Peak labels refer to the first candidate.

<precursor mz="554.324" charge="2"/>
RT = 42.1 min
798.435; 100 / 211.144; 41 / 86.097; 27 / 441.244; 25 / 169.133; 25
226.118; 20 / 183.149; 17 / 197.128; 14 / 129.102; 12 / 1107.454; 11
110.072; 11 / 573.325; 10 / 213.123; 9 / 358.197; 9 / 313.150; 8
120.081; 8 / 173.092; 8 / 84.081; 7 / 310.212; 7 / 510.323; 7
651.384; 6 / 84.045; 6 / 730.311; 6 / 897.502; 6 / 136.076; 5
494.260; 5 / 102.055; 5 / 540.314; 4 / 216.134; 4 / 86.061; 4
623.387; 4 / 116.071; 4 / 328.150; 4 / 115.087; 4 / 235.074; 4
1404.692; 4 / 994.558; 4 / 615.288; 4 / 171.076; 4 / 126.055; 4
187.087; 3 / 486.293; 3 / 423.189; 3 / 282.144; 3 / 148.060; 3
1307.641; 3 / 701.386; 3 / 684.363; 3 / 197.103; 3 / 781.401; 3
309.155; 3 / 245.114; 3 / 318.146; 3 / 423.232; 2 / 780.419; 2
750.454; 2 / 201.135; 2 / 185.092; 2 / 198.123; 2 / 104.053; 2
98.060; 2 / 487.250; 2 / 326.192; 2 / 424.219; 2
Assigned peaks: y(1) (148.060), y(3) (358.197), y(4) (486.293), y(5) (573.325), y(6) (701.386), y(7) (798.435), y(8) (897.502), y(9) (994.558), b(2) (211.144), b(3) (310.212), b(7) (750.454), y(6)-NH3 (684.363), y(7)-H2O (780.419), y(7)-NH3 (781.401), a(2) (183.149), internal PV-CO (169.133), internal PV (197.128), internal PQ-CO (198.123), internal SK (216.134), internal PQ (226.118), internal PQS (313.150), internal PQSK (441.244), internal PQSKPL (651.384), immonium E-H2O (84.045), immonium K-NH3 (84.081), immonium L/I (86.097), immonium E (102.055)
Leading candidate: IPVPQSKPLE
Assignment confidence: high, 99%
Lower-ranked matches: n/a
PTMs: none; Chemical formula: C51H86N12O15; Calculated monoisotopic mass: 1106.6336 Da; Source protein: Dentin sialophosphoprotein (DSPP, Q9NZW4); Residues: 16-25; Species: Homo sapiens; Precursor neutral mass: 1106.633 Da

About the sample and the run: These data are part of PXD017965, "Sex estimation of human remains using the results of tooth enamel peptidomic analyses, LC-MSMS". Organism(s): Homo sapiens. Enamel etched with 1.5 M HCl (three 4-min or one 10-min incubation), dried, desalted on SDB-XC StageTips; nanoLC on 50 cm C18 column, Q Exactive Plus, data-dependent HCD MS/MS. Recorded for this sample: material: tooth enamel (archaeological remains). Take into account that no protease digestion was applied to these peptides.